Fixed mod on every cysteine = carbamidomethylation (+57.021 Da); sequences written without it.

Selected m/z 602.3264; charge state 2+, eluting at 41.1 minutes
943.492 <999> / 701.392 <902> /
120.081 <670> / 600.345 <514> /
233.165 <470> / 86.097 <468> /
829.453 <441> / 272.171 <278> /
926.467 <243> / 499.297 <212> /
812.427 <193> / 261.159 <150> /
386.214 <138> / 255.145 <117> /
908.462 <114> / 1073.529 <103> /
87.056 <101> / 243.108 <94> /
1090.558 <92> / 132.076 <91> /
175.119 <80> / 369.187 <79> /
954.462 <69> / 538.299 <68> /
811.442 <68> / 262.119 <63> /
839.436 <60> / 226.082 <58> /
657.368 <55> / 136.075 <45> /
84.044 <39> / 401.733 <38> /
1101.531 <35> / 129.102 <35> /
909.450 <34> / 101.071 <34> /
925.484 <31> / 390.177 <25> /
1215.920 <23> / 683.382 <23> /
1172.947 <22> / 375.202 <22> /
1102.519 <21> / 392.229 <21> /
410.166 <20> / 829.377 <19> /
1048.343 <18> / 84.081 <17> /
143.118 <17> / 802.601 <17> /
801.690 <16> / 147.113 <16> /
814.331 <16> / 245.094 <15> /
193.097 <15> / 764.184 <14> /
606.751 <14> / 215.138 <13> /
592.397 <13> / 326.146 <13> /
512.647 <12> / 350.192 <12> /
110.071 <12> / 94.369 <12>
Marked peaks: [(943.492, "y8"), (701.392, "y6"), (120.081, "imm(F)"), (600.345, "y5"), (233.165, "a2"), (86.097, "imm(L/I)"), (829.453, "y7"), (272.171, "y2"), (926.467, "y8-NH3"), (499.297, "y4"), (812.427, "y7-NH3"), (261.159, "b2"), (386.214, "y3"), (255.145, "y2-NH3"), (1073.529, "y9-NH3"), (87.056, "imm(N)"), (243.108, "int(NQ)"), (1090.558, "y9"), (175.119, "y1"), (369.187, "y3-NH3"), (811.442, "y7-H2O"), (262.119, "int(FN)"), (84.044, "imm(Q-NH3)"), (101.071, "imm(Q)"), (925.484, "y8-H2O"), (390.177, "int(FNQ)"), (683.382, "y6-H2O"), (375.202, "b3"), (215.138, "int(TL)")]
Possible sequences:
  LFNQTTLNPR, 99%
Elemental formula: C53H86N16O16
Intensity explained: 86%
Bonds covered: 9 of 9
Protein match: Coatomer subunit gamma (G4V6J3)

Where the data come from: Sample organism: Schistosoma mansoni. Sample details: material: esophageal fragment of adult worm; time: adult, 45 days after mouse infection. Digest: trypsin. The mass spectrometer was Q Exactive HF.